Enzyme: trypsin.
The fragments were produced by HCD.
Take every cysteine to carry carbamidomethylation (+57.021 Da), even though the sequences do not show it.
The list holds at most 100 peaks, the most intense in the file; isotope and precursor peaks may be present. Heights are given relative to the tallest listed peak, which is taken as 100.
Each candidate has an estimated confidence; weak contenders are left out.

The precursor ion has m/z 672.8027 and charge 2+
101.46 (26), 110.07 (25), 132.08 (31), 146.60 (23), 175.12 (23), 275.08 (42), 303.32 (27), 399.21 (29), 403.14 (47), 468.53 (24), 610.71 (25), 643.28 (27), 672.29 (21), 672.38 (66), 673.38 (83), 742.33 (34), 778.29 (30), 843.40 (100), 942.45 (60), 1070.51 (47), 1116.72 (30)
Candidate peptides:
1. NCQVTVEDSHR (secure)
PTMs: only the fixed ones
Elemental formula: C52H85N19O21S
Error: +1.5 ppm
Bonds covered: 7 of 10
Stretches of unproven order: N1-C2, E7-D8, S9-H10
What each peak is: 110.07 imm. H, 175.12 y1, 275.08 b2, 399.21 y3, 403.14 b3, 643.28 y5, 742.33 y6, 843.40 y7, 942.45 y8, 1070.51 y9